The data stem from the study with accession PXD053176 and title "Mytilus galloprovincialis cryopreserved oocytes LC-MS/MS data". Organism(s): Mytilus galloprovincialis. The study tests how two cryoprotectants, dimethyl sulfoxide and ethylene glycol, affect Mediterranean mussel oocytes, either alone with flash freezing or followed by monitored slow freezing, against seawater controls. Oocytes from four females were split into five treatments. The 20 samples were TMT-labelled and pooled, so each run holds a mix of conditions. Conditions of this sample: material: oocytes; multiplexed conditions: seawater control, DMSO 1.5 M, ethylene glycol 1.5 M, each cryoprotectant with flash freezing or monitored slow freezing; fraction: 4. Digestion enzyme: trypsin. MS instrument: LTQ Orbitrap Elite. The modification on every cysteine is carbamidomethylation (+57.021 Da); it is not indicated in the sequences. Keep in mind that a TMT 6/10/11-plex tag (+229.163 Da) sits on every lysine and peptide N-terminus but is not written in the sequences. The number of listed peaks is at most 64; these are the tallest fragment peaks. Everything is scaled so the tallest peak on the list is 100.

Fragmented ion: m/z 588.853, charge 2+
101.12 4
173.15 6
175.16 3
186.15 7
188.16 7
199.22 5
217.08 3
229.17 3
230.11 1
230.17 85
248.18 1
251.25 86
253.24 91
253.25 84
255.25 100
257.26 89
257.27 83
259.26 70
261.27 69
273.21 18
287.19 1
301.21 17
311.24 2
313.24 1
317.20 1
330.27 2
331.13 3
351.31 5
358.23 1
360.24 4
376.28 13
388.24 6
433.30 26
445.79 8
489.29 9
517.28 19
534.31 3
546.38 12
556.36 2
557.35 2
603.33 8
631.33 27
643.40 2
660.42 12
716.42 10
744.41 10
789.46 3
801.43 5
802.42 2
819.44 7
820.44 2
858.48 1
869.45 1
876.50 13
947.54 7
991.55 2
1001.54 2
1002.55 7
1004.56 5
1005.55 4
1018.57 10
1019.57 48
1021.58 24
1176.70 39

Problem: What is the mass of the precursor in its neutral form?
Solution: 1175.691 Da, obtained as 2 × (m/z − 1.00728).

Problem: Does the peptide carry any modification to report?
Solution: None to report.

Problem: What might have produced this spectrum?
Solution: ASENLGK
ID confidence: very high

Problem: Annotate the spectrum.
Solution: y1+ = 376.28; y2+ = 433.30; y3+ = 546.38; y4+ = 660.42; y5+ = 789.46; y6+ = 876.50; b1+ = 301.21; b2+ = 388.24; b3+ = 517.28; b4+ = 631.33; b5+ = 744.41; b6+ = 801.43; y4-NH3+ = 643.40; y6-H2O+ = 858.48; a1+ = 273.21; a2+ = 360.24; a3+ = 489.29; a4+ = 603.33; a5+ = 716.42; prec+ = 1176.70; intact tag = 230.17

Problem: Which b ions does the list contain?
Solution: b1, b2, b3, b4, b5 and b6.

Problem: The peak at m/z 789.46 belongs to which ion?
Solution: That's y5+ at m/z 789.46, in other words the last 5 residues (ENLGK), charge 1+.